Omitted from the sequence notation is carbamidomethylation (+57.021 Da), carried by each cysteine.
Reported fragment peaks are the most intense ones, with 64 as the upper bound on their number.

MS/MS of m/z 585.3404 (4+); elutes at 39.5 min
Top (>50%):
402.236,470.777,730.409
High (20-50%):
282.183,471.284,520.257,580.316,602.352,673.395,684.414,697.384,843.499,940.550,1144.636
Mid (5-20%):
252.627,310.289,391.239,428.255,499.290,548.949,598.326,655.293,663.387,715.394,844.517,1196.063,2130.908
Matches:
#1 VLAGSSTVPIAVVGFPLGASLPSAK [0.90]
Chemical formula: C108H180N26O31
Calculated monoisotopic mass: 2337.3308 Da
Mass error: +0.7 ppm
Explained intensity: 68%
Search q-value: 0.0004
Source protein: Deoxyribose-phosphate aldolase (deoC, Q1D0G6)
Residues: 56-80
Protein's organism: Myxococcus xanthus
Observed mass: 2337.332 Da
Order not fixed by the main ion series: V1-S5, S6-V8, P9-V13, G14-F15, S20-L21, P22-K25
Identified fragments: [(730.409, "y8"), (402.236, "y4"), (470.777, "y10^2+"), (940.550, "y10"), (843.499, "y9"), (282.183, "int. PIA"), (673.395, "y7"), (1144.636, "y12"), (602.352, "y6"), (697.384, "b8-H2O"), (598.326, "b7-H2O"), (663.387, "y14-NH3^2+"), (715.394, "b8"), (428.255, "b5")]

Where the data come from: Sample from Myxococcus xanthus DK 1622. Experimental condition: strain: DK1622 background; material: cells. Digested with trypsin. Fragmentation: HCD; instrument: Orbitrap Exploris 480.